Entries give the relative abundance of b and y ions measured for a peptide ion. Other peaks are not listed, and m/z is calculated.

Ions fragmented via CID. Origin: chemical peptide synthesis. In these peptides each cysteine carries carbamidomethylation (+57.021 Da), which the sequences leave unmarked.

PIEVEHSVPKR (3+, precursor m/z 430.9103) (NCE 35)
175.119	7	y1
211.144	12	b2
250.171	1	y4^2+
293.687	2	y5^2+
303.214	2	y2
340.187	6	b3
353.182	17	b6^2+
362.217	14	y6^2+
396.698	11	b7^2+
400.267	31	y3
439.255	8	b4
446.232	4	b8^2+
476.272	12	y8^2+
494.759	1	b9^2+
499.335	6	y4
540.793	100	y9^2+
558.806	5	b10^2+
568.298	6	b5
586.367	12	y5
597.336	33	y10^2+
705.357	3	b6
723.426	1	y6
792.389	2	b7
852.469	1	y7
891.457	2	b8

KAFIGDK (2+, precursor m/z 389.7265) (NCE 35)
147.113	26	y1
200.139	15	b2
230.650	1	b4^2+
259.160	1	b5^2+
262.140	1	y2
290.160	14	y5^2+
316.674	7	b6^2+
319.161	1	y3
325.679	100	y6^2+
347.208	2	b3
432.245	14	y4
460.292	2	b4
517.313	1	b5
579.314	12	y5
632.340	23	b6
650.351	37	y6

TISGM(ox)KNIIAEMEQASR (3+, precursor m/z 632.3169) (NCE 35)
215.139	21	b2
231.127	3	y4^2+
262.151	41	y2
302.171	15	b3
333.188	24	y3
359.193	9	b4
361.169	9	y6^2+
374.687	4	b7^2+
425.690	13	y7^2+
431.229	28	b8^2+
461.208	71	y8^2+
461.247	71	y4
487.771	42	b9^2+
506.228	21	b5
523.289	39	b10^2+
574.292	28	y10^2+
587.810	100	b11^2+
590.289	81	y5
653.331	43	b12^2+
695.361	16	y12^2+
717.852	64	b13^2+
721.330	50	y6
748.366	11	b7
768.879	16	y13^2+
781.881	44	b14^2+
797.390	14	y14^2+
817.400	97	b15^2+
840.906	62	y15^2+
850.372	46	y7
860.916	28	b16^2+
861.450	61	b8
897.448	3	y16^2+
921.409	73	y8
974.534	23	b9
1034.494	6	y9
1045.571	15	b10
1147.578	3	y10
1174.614	10	b11
1261.620	1	y11

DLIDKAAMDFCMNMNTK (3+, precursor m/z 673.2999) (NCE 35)
229.118	14	b2
247.126	2	y4^2+
248.160	5	y2
293.166	1	b5^2+
304.147	1	y5^2+
342.202	10	b3
362.203	11	y3
364.203	1	b7^2+
369.667	7	y6^2+
429.723	5	b8^2+
449.683	19	y7^2+
457.229	2	b4
487.237	7	b9^2+
493.244	12	y4
523.217	23	y8^2+
560.771	19	b10^2+
580.730	17	y9^2+
585.324	7	b5
607.287	35	y5
640.786	27	b11^2+
646.251	21	y10^2+
656.361	24	b6
681.769	2	y11^2+
706.306	16	b12^2+
717.288	6	y12^2+
727.398	13	b7
738.327	41	y6
763.328	16	b13^2+
781.335	5	y13^2+
828.848	25	b14^2+
838.849	45	y14^2+
858.439	16	b8
885.870	8	b15^2+
895.391	100	y15^2+
898.358	30	y7
936.393	23	b16^2+
951.933	2	y16^2+
973.466	22	b9
1045.426	8	y8
1120.534	11	b10
1160.453	4	y9
1280.565	5	b11
1411.605	1	b12
1433.568	1	y12
1525.648	1	b13

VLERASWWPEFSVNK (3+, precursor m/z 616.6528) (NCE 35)
180.616	1	y3^2+
213.160	2	b2
261.156	1	y2
285.174	1	b5^2+
297.666	1	y5^2+
328.690	1	b6^2+
342.202	1	b3
360.224	1	y3
362.187	1	y6^2+
410.714	100	y7^2+
421.730	2	b7^2+
447.256	3	y4
498.303	1	b4
503.753	8	y8^2+
514.769	37	b8^2+
563.296	7	b9^2+
569.341	1	b5
594.325	9	y5
627.817	2	b10^2+
656.373	3	b6
701.351	3	b11^2+
723.367	6	y6
744.867	1	b12^2+
753.878	1	y12^2+
794.401	1	b13^2+
818.399	14	y13^2+
820.420	68	y7
842.452	15	b7
851.423	1	b14^2+
874.941	2	y14^2+
1006.499	3	y8
1028.531	32	b8
1192.579	1	y9

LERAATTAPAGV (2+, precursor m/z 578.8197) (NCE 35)
175.108	1	y2
243.134	1	b2
246.145	2	y3
321.682	1	b6^2+
343.198	79	y4
372.206	1	b7^2+
399.235	2	b3
407.725	2	b8^2+
414.235	14	y5
456.251	6	b9^2+
457.756	1	y10^2+
470.272	2	b4
491.769	18	b10^2+
515.282	4	y6
520.280	21	b11^2+
522.278	1	y11^2+
541.309	10	b5
616.330	6	y7
642.357	8	b6
687.367	1	y8
743.405	16	b7
758.404	1	y9
814.442	100	b8
911.495	1	b9
914.505	2	y10
982.532	6	b10
1039.553	2	b11
1043.548	1	y11

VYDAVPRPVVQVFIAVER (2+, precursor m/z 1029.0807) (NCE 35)
304.162	1	y2
378.166	2	b3
403.230	1	y3
449.203	2	b4
474.267	1	y4
499.277	1	b9^2+
548.271	1	b5
580.345	1	y10^2+
587.351	2	y5
628.872	1	y11^2+
645.324	1	b6
662.375	2	b12^2+
734.420	3	y6
735.909	3	b13^2+
755.449	4	y13^2+
792.451	1	b14^2+
801.425	4	b7
804.983	2	y14^2+
827.969	2	b15^2+
833.488	2	y7
840.501	100	y15^2+
877.504	1	b16^2+
898.015	4	y16^2+
898.478	8	b8
961.547	3	y8
979.547	3	y17^2+
997.547	29	b9
1060.615	3	y9
1096.615	2	b10
1159.683	1	y10
1224.674	1	b11
1256.736	12	y11
1323.742	2	b12
1412.837	1	y12
1470.810	2	b13
1509.890	1	y13
1583.894	2	b14
1608.958	1	y14
1654.932	2	b15
1679.995	1	y15
1754.000	1	b16
1795.022	1	y16
1883.043	4	b17

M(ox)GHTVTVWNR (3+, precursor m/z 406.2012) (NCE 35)
145.085	1	y2^2+
175.119	5	y1
205.064	1	b2
238.124	20	y3^2+
271.623	16	b5^2+
287.658	20	y4^2+
289.162	19	y2
322.147	27	b6^2+
338.182	18	y5^2+
342.123	5	b3
371.681	37	b7^2+
443.171	1	b4
464.721	12	b8^2+
475.241	100	y3
521.742	1	b9^2+
535.281	3	y9^2+
542.239	19	b5
574.310	24	y4
643.287	16	b6
675.357	17	y5
742.355	12	b7

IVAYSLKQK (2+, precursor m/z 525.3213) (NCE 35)
147.113	1	y1
213.160	24	b2
275.171	3	y2
284.197	11	b3
302.195	1	y5^2+
383.727	4	y6^2+
388.239	1	b7^2+
403.266	6	y3
419.245	70	y7^2+
447.260	2	b4
452.269	1	b8^2+
468.779	34	y8^2+
516.350	32	y4
534.292	2	b5
603.382	27	y5
647.376	3	b6
766.446	27	y6
775.471	3	b7
837.483	100	y7
903.530	7	b8
936.551	3	y8

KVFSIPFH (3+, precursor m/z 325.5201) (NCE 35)
114.589	1	b2^2+
152.076	1	y2^2+
156.077	4	y1
188.123	1	b3^2+
200.603	33	y3^2+
228.171	1	b2
231.639	10	b4^2+
257.145	1	y4^2+
288.181	21	b5^2+
303.145	1	y2
336.708	1	b6^2+
374.195	1	y6^2+
375.239	1	b3
400.198	100	y3
410.242	1	b7^2+
462.271	26	b4
513.282	1	y4
575.355	17	b5
600.314	1	y5

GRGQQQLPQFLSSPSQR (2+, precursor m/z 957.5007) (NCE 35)
271.151	1	b3
303.178	1	y2
390.210	1	y3
399.210	2	b4
433.236	1	b8^2+
461.243	1	y8^2+
487.262	17	y4
497.265	1	b9^2+
525.272	1	y9^2+
527.268	5	b5
574.294	11	y5
627.341	6	b11^2+
630.341	1	y11^2+
655.327	12	b6
661.326	20	y6
670.857	2	b12^2+
694.370	1	y12^2+
714.373	1	b13^2+
758.399	1	y13^2+
762.900	1	b14^2+
768.411	38	b7
774.410	14	y7
806.416	1	b15^2+
822.429	1	y14^2+
865.464	4	b8
870.445	3	b16^2+
921.479	17	y8
928.990	5	y16^2+
993.522	8	b9
1049.537	3	y9
1140.591	12	b10
1146.590	100	y10
1253.675	17	b11
1259.674	18	y11
1340.707	10	b12
1387.733	9	y12
1427.739	19	b13
1515.791	3	y13
1524.792	1	b14
1611.824	2	b15
1643.850	2	y14
1700.871	14	y15
1739.882	14	b16